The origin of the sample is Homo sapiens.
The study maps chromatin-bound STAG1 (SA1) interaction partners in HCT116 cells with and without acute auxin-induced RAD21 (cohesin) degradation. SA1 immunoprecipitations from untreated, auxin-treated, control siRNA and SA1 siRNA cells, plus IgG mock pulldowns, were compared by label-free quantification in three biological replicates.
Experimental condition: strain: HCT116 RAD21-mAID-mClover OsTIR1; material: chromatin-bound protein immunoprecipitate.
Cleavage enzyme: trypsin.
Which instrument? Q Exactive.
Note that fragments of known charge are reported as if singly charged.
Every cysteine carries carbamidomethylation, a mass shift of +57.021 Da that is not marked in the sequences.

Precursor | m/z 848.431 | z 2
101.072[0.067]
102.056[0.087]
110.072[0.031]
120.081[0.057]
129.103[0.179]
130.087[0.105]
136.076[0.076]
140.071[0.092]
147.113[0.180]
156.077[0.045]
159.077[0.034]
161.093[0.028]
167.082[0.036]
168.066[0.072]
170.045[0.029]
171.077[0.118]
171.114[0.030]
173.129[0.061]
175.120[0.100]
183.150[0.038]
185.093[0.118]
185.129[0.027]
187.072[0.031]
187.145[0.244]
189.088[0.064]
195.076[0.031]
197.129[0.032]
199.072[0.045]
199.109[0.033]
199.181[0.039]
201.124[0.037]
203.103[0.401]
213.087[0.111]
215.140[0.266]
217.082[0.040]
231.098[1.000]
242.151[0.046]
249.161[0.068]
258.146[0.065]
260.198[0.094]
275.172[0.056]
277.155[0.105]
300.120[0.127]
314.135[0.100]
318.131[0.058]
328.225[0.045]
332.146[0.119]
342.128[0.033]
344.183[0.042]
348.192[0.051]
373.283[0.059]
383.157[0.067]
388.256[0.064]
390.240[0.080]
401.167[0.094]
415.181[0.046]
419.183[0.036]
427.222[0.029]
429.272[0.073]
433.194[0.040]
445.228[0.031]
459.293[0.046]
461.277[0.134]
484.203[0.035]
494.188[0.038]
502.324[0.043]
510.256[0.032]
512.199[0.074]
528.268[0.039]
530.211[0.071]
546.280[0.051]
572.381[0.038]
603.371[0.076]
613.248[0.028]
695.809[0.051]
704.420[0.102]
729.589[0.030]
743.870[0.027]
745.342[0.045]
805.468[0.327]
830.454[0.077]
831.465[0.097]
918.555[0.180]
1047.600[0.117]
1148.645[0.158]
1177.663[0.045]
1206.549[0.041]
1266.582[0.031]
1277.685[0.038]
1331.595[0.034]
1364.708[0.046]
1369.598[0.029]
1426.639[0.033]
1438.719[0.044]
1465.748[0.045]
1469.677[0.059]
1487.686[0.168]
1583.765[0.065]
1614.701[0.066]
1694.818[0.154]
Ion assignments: 147.113: y1 +K, 260.198: y2 +I, 373.283: y3 +I, 502.324: y4 +E, 603.371: y5 +T, 704.420: y6 +T, 805.468: y7 +T, 918.555: y8 +I, 1047.600: y9 +E, 1148.645: y10 +T, 1277.685: y11 +E, 1364.708: y12 +S, 231.098: b2 +TE, 332.146: b3 +T, 419.183: b4 +S, 129.103: y1-H2O, 130.087: y1-NH3, 213.087: b2-H2O, 314.135: b3-H2O, 401.167: b4-H2O, 530.211: b5-H2O, 203.103: a2, 161.093: internal TS-CO, 171.077: internal TS-H2O, 187.145: internal IT-CO, 189.088: internal TS, 197.129: internal IT-H2O, 199.072: internal SE-H2O, 215.140: internal IT, 217.082: internal SE, 300.120: internal ETS-H2O, 318.131: internal ETS, 344.183: internal TEI, 433.194: internal TTTE, 445.228: internal TEIT, 102.056: imm(E)
Best match: TETSETEITTTEIIK
Posterior probability: 0.99
Mods: none
Chemical formula: C71H122N16O31
Explained intensity: 58%
Cleavages seen: 13 of 14
Order taken from the database: T1-E2